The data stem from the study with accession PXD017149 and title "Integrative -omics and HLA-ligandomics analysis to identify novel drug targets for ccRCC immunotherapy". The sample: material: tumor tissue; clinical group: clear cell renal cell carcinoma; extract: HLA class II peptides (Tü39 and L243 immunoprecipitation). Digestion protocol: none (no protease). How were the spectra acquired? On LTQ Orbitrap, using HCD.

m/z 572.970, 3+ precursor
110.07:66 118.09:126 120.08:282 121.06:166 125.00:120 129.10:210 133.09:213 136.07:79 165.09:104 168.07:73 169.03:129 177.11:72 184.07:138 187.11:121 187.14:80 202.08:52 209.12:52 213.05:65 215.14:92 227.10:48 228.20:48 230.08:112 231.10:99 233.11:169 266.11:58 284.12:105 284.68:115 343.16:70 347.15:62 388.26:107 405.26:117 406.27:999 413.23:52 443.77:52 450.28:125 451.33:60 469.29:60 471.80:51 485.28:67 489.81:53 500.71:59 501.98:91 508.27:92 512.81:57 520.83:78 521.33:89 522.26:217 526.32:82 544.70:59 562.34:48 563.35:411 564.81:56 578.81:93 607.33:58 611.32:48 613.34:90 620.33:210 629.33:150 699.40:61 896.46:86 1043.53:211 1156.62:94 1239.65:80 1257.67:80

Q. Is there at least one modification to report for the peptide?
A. Nope.

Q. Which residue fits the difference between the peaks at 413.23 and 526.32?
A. The residue mass of leucine or isoleucine (L/I) is 113.08, which matches the gap of 113.09.

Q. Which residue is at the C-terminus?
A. Valine (V)

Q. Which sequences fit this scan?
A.
  KFHISPEGFLTINDV: near certain, 99%

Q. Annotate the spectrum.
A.
ion	m/z
immonium F	120.08
b9^2+	522.26
b9	1043.53
b11-H2O^2+	620.33
y2	233.11
b11^2+	629.33
y1	118.09
internal PEG	284.12
b10	1156.62
b10^2+	578.81
b5	613.34
b8	896.46
b4	526.32
b11	1257.67
b11-H2O	1239.65
internal IND	343.16
immonium H	110.07
y3	347.15
internal PEG-H2O	266.11
b3	413.23

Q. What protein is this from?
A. Peroxidasin homolog (PXDN, Q92626), residues 570 to 584.

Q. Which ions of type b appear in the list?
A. b3, b4, b5, b8, b9, b10 and b11.